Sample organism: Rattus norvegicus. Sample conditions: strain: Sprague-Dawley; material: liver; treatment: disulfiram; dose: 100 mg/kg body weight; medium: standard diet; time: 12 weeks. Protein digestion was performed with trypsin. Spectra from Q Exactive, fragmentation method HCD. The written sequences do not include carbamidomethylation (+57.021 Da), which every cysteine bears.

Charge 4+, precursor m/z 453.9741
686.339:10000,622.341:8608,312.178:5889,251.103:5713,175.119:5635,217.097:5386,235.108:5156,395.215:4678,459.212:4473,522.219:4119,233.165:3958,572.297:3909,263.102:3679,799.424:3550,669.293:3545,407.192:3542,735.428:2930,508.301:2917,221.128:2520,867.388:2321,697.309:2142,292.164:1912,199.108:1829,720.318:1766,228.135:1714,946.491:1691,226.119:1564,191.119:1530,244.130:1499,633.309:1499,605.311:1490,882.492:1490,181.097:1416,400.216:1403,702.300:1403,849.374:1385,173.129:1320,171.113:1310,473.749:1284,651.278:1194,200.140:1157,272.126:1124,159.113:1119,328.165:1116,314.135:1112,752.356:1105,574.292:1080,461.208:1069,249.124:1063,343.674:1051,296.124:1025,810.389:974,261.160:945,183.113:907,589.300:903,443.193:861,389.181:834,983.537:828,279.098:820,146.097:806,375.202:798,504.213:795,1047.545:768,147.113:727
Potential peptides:
  FDYKDPTFLNLM[Oxidation]HR (high, 99%)
Modified residues: oxidation on M12 | Calculated monoisotopic mass: 1811.8665 Da | Precursor mass error: +0.4 ppm | Matched intensity: 61% | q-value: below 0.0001
Ion assignments:
686.339:10000 [y5],622.341:8608 [y5-CH4SO],312.178:5889 [y2],251.103:5713 [none],175.119:5635 [y1],217.097:5386 [none],235.108:5156 [a2],395.215:4678 [y3-CH4SO],459.212:4473 [y3],522.219:4119 [internal-DYKD],233.165:3958 [none],572.297:3909 [y4],263.102:3679 [b2],799.424:3550 [y6],669.293:3545 [b5],407.192:3542 [internal-DYK],735.428:2930 [y6-CH4SO],508.301:2917 [y4-CH4SO],221.128:2520 [none],867.388:2321 [b7],697.309:2142 [none],292.164:1912 [none],199.108:1829 [none],720.318:1766 [none],228.135:1714 [none],946.491:1691 [y7],226.119:1564 [none],191.119:1530 [none],244.130:1499 [none],633.309:1499 [none],605.311:1490 [none],882.492:1490 [y7-CH4SO],181.097:1416 [none],400.216:1403 [y6^2],702.300:1403 [none],849.374:1385 [b7-H2O],173.129:1320 [none],171.113:1310 [none],473.749:1284 [y7^2],651.278:1194 [b5-H2O],200.140:1157 [none],272.126:1124 [none],159.113:1119 [none],328.165:1116 [none],314.135:1112 [internal-DPT],752.356:1105 [none],574.292:1080 [none],461.208:1069 [none],249.124:1063 [none],343.674:1051 [y5^2],296.124:1025 [internal-DPT-H2O],810.389:974 [none],261.160:945 [none],183.113:907 [none],589.300:903 [none],443.193:861 [none],389.181:834 [none],983.537:828 [y8-CH4SO],279.098:820 [none],146.097:806 [none],375.202:798 [internal-FLN],504.213:795 [none],1047.545:768 [y8],147.113:727 [none]